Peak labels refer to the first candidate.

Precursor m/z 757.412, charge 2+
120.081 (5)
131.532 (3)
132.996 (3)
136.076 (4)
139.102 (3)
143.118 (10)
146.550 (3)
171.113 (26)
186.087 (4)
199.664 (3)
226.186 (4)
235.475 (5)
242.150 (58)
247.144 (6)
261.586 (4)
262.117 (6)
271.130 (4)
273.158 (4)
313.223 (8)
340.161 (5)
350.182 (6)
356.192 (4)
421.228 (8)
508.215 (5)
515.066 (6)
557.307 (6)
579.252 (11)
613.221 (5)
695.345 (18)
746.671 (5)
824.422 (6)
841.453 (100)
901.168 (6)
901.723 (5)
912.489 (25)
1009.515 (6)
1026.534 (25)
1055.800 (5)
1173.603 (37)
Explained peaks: 841.45 y9+ | 421.23 y9++ | 912.49 y10+ +A | 1026.53 y11+ +N | 1173.60 y12+ +F | 171.11 b2+ +GI | 242.15 b3+ +A | 824.42 y9-NH3+ | 1009.52 y11-NH3+ | 143.12 a2+ | 186.09 int(NA) | 247.14 int(VF) | 262.12 int(FN) | 340.16 int(NAPG) | 356.19 int(ANAV) | 120.08 F immonium
Possible identities:
- GIAVFNAPGANANAVK: 90%
Calculated monoisotopic mass: 1512.8049 Da
Matched intensity: 73%
Observed mass: 1512.809 Da
Residues whose order the peaks leave open: G1-I2, P8-K16

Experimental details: The sample analysed here came from Candidatus Thiodictyon syntrophicum str. Cad16. Conditions of this sample: strain: Cad16T; genome: GCA_002813775.1; material: cells from in situ dialysis bag culture; medium: autotrophic Pfennig's medium II; setting: Lake Cadagno chemocline, in situ. The peptides result from digestion with trypsin. Instrument used: Q Exactive. Fragmentation used: HCD.